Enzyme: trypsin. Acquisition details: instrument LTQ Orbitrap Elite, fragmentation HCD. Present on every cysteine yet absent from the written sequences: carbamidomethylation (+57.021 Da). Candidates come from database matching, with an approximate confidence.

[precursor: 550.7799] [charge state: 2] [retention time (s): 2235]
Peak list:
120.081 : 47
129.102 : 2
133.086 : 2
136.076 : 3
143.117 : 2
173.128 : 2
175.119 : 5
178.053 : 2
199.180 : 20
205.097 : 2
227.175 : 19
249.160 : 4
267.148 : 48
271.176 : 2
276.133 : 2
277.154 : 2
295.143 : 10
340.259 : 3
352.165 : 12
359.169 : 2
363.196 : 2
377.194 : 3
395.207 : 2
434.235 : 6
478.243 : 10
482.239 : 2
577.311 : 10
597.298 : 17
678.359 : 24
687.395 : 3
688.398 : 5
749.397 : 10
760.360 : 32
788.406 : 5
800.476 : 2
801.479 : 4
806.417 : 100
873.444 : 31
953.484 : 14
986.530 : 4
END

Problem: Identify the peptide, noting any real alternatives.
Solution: FFGATVTAMR [99%]

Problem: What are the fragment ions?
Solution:
imm F	120.081
y1	175.119
int FG	205.097
a2	267.148
int FGA	276.133
b2	295.143
b3	352.165
y3	377.194
y4	478.243
y5	577.311
y6	678.359
y7	749.397
y8-H2O	788.406
y8	806.417
y9	953.484